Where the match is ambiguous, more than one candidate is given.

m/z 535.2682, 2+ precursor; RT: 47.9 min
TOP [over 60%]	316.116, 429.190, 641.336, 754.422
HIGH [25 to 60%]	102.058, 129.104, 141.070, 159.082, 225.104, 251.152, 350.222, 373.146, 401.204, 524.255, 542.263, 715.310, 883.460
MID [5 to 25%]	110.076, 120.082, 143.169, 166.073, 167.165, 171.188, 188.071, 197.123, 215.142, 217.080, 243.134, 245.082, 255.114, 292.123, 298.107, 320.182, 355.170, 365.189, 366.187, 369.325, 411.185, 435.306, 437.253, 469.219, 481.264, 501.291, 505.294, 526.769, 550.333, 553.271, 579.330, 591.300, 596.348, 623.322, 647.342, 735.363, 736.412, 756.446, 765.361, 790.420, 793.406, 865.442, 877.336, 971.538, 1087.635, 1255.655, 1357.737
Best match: ADELVLHSW
Estimated confidence: confident, 99%
Also possible: n/a
Formula: C49H72N12O15; Theoretical neutral mass: 1068.5240 Da; Matched intensity: 36%; Species: Homo sapiens; Precursor neutral mass: 1068.522 Da
Annotation: 292.123 [y_2] | 298.107 [b_3-H2O] | 316.116 [b_3] | 411.185 [b_4-H2O] | 429.190 [b_4] | 524.255 [y_4-H2O] | 542.263 [y_4] | 623.322 [y_5-H2O] | 641.336 [y_5] | 736.412 [y_6-H2O] | 754.422 [y_6] | 865.442 [b_8] | 883.460 [y_7]

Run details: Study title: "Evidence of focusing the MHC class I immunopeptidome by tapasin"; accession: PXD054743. The biological source of the sample is Homo sapiens. Recorded for this sample: strain: LCL 721.220; material: B-lymphoblast cell line; genotype: HLA-B*44:02 with tapasin; extract: MHC class I immunoaffinity purified peptides, acid eluted; fraction: 3. A protease was not used on the sample before the peptides were measured. Instrument of acquisition: TripleTOF 5600.